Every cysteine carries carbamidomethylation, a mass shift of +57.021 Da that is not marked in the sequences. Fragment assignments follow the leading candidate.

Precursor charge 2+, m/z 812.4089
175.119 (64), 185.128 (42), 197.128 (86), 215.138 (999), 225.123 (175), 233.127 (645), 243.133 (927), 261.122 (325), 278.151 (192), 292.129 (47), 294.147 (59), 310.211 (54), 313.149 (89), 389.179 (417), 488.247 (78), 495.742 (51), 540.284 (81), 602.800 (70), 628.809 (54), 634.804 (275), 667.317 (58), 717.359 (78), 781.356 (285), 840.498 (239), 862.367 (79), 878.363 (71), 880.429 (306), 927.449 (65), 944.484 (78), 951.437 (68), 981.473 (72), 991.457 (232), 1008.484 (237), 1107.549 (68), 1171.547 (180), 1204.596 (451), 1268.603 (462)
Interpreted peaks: y2 at 278.151 | y5 at 667.317 | y6 at 781.356 | y7 at 880.429 | y8 at 1008.484 | y9 at 1171.547 | y10 at 1268.603 | y10 2+ at 634.804 | b2 at 243.133 | y2-NH3 at 261.122 | y6-CH4SO at 717.359 | y8-CH4SO at 944.484 | y8-NH3 at 991.457 | y8-H2O 2+ at 495.742 | y9-CH4SO at 1107.549 | y10-CH4SO at 1204.596 | b2-H2O at 225.123 | a2 at 215.138 | internal YQ at 292.129 | internal PYQ at 389.179 | internal PYQV at 488.247
Plausible peptides:
1. ELLPYQVNM[+15.9949]EIMK, 65%
2. ELLPYQVNMEIM[+15.9949]K, 30%
Taxon: Pseudomonas aeruginosa

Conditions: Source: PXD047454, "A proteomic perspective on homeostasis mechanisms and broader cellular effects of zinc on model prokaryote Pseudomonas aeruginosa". The sample comes from Pseudomonas aeruginosa PAO1. Conditions of this sample: material: cells; medium: M9 minimal medium; time: 16 h (mid-log phase). Protein cleavage by trypsin. Data were collected on Q Exactive.